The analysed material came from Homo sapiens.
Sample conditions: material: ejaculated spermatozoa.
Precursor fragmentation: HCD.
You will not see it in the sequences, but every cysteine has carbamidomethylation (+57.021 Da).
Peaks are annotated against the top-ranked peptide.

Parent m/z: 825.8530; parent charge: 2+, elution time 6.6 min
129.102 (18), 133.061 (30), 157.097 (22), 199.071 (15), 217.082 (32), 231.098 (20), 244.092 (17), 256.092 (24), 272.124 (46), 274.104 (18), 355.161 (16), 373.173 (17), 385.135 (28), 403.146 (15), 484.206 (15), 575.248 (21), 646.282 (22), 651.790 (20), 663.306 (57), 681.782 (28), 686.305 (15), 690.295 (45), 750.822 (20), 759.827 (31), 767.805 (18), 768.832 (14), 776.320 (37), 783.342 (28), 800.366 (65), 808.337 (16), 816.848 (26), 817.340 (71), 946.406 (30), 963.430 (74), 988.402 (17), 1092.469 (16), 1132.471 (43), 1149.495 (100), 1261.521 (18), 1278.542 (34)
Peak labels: 129.102 is a2, 133.061 is y1, 157.097 is b2, 199.071 is internal DT-H2O, 217.082 is internal DT, 231.098 is internal TE, 244.092 is y2-H2O, 256.092 is internal GDT-H2O, 272.124 is b3, 274.104 is internal GDT, 355.161 is b4-H2O, 373.173 is b4, 403.146 is internal GDTE, 484.206 is b5-H2O, 575.248 is y10++, 646.282 is y6-NH3, 651.790 is b12++, 663.306 is y6, 681.782 is y12-NH3++, 686.305 is b13-H2O++, 690.295 is y12++, 750.822 is b14-H2O++, 759.827 is b14++, 767.805 is y14-NH3++, 776.320 is y14++, 783.342 is y7-NH3, 800.366 is y7, 816.848 is precursor-H2O++, 817.340 is precursor-NH3++, 946.406 is y8-NH3, 963.430 is y8, 988.402 is b9, 1092.469 is y9, 1132.471 is y10-NH3, 1149.495 is y10, 1278.542 is y11
Suggested sequence: VGDTEGEYHRASSEN
Conf.: very high, 99%
Could also be: n/a
Chemical formula: C66H99N21O29; Theoretical neutral mass: 1649.6918 Da; Precursor error: -0.2 ppm; Explained intensity: 94%; Order not fixed by the main ion series: R10-S12, S13-E14